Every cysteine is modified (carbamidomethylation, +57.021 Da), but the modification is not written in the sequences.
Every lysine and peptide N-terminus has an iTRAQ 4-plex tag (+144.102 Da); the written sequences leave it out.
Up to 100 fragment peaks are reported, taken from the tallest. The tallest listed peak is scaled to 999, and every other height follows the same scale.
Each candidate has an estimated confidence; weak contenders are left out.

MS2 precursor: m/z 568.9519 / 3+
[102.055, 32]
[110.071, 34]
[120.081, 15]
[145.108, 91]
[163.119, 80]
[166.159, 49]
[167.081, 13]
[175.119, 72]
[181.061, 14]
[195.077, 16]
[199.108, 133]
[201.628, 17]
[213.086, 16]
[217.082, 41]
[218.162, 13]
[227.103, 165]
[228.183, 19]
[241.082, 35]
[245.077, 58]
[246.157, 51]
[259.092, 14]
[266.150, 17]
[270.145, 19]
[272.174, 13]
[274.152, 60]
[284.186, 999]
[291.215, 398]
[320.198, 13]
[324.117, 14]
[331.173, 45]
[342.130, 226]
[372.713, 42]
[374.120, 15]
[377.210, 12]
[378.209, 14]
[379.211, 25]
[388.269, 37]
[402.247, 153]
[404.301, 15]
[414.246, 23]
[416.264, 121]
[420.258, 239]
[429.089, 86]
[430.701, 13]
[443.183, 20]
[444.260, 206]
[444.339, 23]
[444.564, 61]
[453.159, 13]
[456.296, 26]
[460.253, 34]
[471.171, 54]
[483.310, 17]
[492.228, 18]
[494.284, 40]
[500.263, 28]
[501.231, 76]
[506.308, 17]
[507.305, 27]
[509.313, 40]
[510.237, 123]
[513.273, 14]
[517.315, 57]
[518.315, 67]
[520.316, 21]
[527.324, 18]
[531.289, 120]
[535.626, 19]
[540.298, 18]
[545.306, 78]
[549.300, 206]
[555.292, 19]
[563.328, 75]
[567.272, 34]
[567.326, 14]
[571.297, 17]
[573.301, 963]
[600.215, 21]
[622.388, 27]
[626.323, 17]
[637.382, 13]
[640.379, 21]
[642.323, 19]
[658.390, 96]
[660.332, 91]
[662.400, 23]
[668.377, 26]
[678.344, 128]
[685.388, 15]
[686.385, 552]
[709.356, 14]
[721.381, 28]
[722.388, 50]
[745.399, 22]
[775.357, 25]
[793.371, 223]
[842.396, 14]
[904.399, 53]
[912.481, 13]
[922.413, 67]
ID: EGLELPEDEEEK
Confidence: 99%
Modifications: only the fixed ones
Molecular formula: C67[13C]6H117N15[15N]2O29
Calculated mass: 1703.8345 Da
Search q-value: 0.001
Observed mass: 1703.834 Da
Order not fixed by the main ion series: none
Peak annotations:
mz,ion
102.055,Imm-E
145.108,cleaved tag
199.108,internal-PE-CO
201.628,y2-H2O^2
217.082,internal-ED-CO
227.103,internal-PE
241.082,internal-EE-H2O
245.077,internal-ED
246.157,a1
259.092,internal-EE
266.150,y3-H2O^2
274.152,b1
291.215,y1
324.117,internal-PED-H2O
331.173,b2
342.130,internal-PED
374.120,internal-EDE
402.247,y2-H2O
416.264,a3
420.258,y2
444.260,b3
471.171,internal-PEDE
501.231,y7-H2O^2
510.237,y7^2
531.289,y3-H2O
545.306,a4
549.300,y3
555.292,b4-H2O
573.301,b4
600.215,internal-PEDEE
658.390,a5
660.332,y4-H2O
668.377,b5-H2O
678.344,y4
686.385,b5
775.357,y5-H2O
793.371,y5
904.399,y6-H2O
912.481,b7
922.413,y6

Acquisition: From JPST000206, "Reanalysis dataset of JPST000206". The sample was prepared from Homo sapiens. Recorded for this sample: strain: HCT116; material: cells; extract: IMAC phosphopeptide enrichment; itraq mix: metastatic clone (116, 117) and non-metastatic parent clone (114, 115). The digesting enzyme was trypsin. Spectra from LTQ Orbitrap Velos.